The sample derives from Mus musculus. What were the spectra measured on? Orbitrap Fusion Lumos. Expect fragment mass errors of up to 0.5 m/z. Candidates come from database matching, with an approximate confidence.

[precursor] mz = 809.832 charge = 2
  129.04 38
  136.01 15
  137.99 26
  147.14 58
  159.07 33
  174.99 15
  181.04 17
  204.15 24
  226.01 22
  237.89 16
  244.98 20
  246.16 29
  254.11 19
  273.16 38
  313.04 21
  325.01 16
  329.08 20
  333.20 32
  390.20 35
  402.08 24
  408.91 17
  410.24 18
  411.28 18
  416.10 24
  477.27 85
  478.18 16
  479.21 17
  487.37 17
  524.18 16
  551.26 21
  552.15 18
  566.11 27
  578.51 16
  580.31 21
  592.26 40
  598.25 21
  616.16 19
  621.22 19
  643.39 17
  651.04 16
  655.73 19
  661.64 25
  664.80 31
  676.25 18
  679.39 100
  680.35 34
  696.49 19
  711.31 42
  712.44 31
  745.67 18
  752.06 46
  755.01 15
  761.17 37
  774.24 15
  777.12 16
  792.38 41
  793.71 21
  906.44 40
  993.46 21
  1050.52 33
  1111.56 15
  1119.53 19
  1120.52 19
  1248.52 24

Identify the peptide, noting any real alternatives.
1) TGNES(+79.97)GSNLSDSGSVK (98%)

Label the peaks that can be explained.
- y7, 679.39
- y5, 477.27
- y1, 147.14
- y8, 792.38
- y9, 906.44
- y6, 592.26
- y1-H2O, 129.04
- b3, 273.16
- p-H3PO4++, 761.17
- y4, 390.20
- y7 isotope, 680.35
- y11, 1050.52
- b2, 159.07
- y3, 333.20
- y2, 246.16
- y13-H3PO4, 1248.52
- b4, 402.08
- a6, 598.25
- y10, 993.46
- y12-H3PO4, 1119.53
- y5 isotope, 478.18

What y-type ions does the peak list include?
y1, y2, y3, y4, y5, y6, y7, y8, y9, y10 and y11.

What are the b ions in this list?
b2, b3 and b4.

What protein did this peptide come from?
CAP-Gly domain-containing linker protein 2 (Clip2, Q9Z0H8), residues 199 to 214.

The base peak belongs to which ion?
m/z 679.39 is identified as y7, representing the last 7 residues (SDSGSVK), charge 1+.